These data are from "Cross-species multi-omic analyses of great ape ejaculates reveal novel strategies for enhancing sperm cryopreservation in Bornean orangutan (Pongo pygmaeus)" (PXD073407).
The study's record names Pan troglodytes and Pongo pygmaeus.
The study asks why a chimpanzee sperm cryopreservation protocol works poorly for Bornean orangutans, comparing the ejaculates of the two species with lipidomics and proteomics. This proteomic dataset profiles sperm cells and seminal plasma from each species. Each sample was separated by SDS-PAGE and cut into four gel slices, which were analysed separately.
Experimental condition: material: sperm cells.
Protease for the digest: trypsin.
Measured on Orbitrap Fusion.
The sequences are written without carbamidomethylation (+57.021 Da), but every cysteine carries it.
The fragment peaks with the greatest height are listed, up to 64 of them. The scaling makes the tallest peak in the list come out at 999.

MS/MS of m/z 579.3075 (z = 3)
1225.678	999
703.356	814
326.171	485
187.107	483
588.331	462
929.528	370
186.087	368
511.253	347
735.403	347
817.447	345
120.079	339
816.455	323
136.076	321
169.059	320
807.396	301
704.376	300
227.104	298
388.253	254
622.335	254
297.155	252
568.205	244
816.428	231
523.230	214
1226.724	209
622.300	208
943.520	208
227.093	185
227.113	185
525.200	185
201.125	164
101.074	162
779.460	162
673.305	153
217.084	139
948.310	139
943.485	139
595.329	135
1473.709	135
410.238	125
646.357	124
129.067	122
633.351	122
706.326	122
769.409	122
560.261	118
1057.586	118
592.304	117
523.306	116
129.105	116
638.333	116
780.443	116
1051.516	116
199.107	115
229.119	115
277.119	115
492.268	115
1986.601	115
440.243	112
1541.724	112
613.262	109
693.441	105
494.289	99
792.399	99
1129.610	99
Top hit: GQPEVPAQLLDAEGAIK
Confidence in the match: confident
Calculated mass: 1734.9152 Da | Backbone bonds with an ion: 8 of 16 | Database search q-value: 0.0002 | Residues the ladder does not order: G1-Q2, P3-V5, P6-A7, A12-E13, G14-K17
Ion assignments: 169.059 b2-NH3, 186.087 b2, 297.155 internal PAQ, 326.171 internal PEV, 388.253 y4, 410.238 internal PAQL, 511.253 b5, 588.331 y6, 703.356 y7, 807.396 b8, 816.455 y8, 929.528 y9, 1057.586 y10, 1225.678 y12